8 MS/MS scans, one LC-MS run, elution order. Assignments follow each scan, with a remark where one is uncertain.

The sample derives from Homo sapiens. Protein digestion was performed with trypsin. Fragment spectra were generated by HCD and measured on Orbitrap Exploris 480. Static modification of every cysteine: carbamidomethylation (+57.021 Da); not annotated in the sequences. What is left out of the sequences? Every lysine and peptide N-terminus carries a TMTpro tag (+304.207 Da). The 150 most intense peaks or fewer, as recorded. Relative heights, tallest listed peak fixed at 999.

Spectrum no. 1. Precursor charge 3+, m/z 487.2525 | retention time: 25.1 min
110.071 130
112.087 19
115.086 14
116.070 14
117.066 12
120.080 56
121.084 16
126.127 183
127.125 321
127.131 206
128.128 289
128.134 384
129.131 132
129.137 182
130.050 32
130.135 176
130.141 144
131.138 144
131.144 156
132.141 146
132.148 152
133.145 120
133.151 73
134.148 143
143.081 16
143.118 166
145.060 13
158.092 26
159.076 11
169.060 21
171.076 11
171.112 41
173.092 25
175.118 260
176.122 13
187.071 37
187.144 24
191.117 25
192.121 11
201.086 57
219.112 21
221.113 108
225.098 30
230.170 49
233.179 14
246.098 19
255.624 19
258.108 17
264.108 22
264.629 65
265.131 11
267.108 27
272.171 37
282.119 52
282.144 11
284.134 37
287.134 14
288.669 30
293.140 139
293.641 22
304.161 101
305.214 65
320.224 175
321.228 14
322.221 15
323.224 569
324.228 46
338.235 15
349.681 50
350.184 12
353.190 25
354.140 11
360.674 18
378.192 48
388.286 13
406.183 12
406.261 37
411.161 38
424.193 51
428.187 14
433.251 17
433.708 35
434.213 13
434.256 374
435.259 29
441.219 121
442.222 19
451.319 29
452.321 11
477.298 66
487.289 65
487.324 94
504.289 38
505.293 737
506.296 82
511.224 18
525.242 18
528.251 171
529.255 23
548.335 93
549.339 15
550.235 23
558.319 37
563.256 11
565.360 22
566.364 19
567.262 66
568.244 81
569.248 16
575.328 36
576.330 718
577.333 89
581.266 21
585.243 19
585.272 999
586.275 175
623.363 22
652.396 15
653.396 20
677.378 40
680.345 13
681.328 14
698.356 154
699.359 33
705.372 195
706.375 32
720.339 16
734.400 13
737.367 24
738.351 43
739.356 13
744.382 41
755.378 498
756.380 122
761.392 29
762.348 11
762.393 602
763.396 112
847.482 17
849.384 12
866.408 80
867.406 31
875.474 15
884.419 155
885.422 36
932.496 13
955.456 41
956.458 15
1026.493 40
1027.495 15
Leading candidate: no confident match

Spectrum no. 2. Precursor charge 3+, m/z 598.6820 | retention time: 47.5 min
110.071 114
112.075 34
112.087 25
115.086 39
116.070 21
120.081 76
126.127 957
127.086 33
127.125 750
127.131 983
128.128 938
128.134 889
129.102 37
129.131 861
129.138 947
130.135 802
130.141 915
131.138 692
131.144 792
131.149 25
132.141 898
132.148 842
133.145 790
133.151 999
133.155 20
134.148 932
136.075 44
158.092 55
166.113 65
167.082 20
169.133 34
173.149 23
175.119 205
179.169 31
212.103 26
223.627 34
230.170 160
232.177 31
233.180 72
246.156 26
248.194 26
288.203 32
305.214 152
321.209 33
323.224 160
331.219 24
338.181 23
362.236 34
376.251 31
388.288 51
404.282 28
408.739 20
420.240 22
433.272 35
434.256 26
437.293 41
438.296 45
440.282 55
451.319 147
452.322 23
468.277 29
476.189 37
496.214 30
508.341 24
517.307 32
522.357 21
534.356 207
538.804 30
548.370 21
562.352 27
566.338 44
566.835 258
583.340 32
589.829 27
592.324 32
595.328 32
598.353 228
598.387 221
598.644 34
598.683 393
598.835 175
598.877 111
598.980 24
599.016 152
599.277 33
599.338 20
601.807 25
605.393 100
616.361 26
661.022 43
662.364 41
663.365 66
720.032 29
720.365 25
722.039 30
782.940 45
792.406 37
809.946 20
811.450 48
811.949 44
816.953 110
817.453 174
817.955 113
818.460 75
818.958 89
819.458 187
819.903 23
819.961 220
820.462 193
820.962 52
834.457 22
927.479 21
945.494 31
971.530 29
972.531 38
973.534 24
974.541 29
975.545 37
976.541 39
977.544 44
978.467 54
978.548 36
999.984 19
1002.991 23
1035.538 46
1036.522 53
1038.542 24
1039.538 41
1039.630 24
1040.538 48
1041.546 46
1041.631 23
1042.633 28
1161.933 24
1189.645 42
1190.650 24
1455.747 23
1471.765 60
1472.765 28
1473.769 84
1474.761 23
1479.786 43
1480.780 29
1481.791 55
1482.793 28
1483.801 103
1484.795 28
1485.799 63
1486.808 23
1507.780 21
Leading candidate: EIDRGSLNPGK, about even
Ions assigned: 133.15 tag reporter; 127.13 tag reporter; 126.13 tag reporter; 129.14 tag reporter; 128.13 tag reporter; 134.15 tag reporter; 130.14 tag reporter; 132.14 tag reporter; 128.13 tag reporter; 129.13 tag reporter; 132.15 tag reporter; 130.14 tag reporter; 131.14 tag reporter; 133.15 tag reporter; 127.13 tag reporter; 131.14 tag reporter; 598.68 prec+++; 566.84 y(8)++; 305.21 tag ion; 451.32 y(1); 605.39 y(3); 663.37 b(10)-H2O++; 1189.65 b(8); 662.36 b(3); 595.33 b(8)++; 945.49 b(6)-NH3; 434.26 b(1); 131.15 tag reporter; 112.09 immonium R-NH3; 508.34 y(2); 1190.65 b(8) 13C; 452.32 y(1) 13C; 133.16 tag reporter

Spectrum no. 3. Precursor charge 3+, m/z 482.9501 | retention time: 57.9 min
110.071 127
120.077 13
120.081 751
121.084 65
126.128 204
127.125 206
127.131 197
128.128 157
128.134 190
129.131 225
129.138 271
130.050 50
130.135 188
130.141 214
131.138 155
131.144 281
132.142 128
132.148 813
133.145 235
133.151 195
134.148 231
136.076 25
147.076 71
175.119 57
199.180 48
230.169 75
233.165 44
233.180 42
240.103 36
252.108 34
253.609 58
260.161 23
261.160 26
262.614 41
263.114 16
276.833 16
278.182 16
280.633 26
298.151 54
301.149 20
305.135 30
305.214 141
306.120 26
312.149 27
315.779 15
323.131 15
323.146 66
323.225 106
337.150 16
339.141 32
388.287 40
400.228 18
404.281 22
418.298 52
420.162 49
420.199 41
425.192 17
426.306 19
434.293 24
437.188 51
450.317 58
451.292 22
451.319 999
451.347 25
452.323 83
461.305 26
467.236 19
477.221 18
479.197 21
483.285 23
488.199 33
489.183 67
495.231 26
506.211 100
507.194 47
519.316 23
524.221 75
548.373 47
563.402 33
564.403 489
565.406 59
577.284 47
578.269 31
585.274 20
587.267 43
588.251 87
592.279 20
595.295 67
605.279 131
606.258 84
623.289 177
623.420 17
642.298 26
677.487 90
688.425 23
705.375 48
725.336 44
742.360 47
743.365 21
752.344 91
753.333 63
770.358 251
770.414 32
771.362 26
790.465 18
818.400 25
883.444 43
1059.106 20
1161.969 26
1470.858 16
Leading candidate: unidentified

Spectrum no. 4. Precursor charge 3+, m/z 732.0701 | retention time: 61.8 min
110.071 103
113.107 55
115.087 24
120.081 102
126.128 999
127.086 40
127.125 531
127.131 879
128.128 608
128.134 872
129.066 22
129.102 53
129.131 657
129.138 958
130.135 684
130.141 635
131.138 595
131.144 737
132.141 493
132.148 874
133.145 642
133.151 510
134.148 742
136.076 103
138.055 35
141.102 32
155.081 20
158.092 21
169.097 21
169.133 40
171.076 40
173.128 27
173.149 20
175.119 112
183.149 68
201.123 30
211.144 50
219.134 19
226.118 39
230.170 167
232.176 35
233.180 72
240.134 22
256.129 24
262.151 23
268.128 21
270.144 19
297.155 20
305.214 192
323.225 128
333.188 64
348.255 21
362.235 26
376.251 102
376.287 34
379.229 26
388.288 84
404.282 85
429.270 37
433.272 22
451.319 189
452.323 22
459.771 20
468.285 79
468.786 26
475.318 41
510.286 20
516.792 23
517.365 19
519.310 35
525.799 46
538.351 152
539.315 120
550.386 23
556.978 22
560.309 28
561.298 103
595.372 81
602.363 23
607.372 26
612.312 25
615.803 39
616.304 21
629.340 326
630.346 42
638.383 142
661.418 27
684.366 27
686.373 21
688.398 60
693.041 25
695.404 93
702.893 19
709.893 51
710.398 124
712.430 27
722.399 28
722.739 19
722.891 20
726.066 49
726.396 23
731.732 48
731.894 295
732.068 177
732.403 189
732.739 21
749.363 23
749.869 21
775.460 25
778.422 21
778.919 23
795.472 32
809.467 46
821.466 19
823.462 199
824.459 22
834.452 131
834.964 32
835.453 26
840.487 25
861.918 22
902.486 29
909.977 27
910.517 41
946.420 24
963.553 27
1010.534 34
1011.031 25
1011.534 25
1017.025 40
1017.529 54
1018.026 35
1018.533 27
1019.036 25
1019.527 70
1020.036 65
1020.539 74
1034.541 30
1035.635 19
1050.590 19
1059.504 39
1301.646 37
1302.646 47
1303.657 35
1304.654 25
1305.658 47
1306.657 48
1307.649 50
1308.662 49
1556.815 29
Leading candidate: no confident match

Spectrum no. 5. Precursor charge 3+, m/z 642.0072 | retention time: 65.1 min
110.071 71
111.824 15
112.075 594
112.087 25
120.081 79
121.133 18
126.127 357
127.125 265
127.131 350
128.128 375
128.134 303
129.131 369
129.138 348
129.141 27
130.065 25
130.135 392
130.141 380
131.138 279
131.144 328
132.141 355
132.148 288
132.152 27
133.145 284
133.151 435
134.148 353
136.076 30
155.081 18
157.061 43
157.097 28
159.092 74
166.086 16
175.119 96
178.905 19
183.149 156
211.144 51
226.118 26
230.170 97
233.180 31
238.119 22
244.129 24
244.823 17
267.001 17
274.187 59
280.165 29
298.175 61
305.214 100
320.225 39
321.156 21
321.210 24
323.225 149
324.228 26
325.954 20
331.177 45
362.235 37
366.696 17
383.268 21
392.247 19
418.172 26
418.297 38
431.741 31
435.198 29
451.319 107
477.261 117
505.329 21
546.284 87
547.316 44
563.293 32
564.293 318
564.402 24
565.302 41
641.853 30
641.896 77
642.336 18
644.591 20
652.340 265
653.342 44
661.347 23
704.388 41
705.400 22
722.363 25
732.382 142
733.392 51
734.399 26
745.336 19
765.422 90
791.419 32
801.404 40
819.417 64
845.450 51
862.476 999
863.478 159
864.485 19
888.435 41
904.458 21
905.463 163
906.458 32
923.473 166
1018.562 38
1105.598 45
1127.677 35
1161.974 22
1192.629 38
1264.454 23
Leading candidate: unidentified

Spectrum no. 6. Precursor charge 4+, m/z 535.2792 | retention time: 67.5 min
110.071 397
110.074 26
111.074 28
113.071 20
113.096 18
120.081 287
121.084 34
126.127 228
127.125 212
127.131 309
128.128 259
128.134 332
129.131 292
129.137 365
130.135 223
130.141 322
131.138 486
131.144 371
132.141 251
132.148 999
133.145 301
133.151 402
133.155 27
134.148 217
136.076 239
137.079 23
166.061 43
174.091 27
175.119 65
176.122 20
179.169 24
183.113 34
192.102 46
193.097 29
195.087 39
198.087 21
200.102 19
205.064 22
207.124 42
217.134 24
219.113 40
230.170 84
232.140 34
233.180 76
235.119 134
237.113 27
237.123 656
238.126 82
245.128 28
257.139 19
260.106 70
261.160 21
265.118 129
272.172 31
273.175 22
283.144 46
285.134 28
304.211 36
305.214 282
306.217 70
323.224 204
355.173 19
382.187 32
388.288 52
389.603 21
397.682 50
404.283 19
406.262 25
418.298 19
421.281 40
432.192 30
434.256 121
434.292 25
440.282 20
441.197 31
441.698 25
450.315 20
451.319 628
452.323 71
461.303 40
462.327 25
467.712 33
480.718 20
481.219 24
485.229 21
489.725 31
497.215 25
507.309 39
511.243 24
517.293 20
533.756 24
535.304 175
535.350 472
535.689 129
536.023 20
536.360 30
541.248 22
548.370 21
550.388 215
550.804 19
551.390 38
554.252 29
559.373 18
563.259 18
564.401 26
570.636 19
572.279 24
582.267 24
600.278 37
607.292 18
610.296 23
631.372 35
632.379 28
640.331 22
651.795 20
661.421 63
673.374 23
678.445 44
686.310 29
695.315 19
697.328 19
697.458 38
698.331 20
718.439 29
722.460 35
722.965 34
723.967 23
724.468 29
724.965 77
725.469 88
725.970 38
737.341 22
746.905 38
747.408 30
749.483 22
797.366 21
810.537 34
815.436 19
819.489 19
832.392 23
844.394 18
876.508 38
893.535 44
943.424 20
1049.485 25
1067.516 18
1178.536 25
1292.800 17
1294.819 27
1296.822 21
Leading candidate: no reliable match

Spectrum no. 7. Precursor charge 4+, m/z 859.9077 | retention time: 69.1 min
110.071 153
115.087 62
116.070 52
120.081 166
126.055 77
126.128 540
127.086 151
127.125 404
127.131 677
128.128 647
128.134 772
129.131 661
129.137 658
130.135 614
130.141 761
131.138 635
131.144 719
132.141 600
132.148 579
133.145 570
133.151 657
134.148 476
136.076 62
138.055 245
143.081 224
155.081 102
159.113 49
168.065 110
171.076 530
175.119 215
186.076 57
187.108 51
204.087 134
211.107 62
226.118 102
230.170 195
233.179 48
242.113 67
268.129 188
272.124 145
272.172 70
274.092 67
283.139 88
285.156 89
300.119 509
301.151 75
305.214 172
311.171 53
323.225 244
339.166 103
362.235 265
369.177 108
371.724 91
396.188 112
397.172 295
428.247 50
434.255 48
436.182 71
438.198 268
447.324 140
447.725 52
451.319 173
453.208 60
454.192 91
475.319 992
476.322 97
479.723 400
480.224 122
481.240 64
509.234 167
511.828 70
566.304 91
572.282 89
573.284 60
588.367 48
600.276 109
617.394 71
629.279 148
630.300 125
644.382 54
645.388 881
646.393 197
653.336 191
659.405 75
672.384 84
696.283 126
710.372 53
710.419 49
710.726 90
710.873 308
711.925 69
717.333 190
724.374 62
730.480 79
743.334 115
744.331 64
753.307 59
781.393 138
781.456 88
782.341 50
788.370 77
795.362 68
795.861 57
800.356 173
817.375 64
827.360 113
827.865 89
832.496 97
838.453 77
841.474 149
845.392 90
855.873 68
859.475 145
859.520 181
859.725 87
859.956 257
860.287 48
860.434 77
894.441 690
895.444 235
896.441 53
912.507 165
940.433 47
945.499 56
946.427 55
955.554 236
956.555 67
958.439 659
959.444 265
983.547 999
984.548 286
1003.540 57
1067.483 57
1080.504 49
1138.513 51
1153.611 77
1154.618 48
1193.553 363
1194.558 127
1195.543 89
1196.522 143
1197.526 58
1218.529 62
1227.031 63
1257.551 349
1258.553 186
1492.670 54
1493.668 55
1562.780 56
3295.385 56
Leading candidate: not identified

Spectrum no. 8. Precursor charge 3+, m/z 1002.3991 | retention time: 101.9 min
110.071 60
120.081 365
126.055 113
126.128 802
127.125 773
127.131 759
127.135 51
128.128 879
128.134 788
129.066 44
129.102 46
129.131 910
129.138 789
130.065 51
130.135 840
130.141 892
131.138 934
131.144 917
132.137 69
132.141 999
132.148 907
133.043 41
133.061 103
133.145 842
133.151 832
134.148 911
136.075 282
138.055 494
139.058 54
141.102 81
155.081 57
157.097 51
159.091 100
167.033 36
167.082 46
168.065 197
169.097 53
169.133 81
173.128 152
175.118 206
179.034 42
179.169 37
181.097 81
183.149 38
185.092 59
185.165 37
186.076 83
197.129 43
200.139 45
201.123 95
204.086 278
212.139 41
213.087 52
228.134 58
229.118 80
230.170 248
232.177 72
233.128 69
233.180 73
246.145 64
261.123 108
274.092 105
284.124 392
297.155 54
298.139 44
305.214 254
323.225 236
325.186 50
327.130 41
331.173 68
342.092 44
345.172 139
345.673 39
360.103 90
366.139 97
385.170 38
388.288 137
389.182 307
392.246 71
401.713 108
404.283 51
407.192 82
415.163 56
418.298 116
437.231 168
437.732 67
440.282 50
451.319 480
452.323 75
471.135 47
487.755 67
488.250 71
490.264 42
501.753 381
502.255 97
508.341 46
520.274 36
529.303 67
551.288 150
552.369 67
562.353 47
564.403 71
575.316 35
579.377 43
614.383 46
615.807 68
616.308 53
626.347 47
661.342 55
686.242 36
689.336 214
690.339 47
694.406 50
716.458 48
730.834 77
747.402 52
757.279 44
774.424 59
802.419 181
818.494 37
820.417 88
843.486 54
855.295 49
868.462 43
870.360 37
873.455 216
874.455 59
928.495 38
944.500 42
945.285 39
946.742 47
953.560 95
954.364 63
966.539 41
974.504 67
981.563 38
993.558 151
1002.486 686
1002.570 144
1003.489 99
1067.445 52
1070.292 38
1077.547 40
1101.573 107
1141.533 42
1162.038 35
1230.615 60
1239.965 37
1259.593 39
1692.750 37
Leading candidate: no reliable match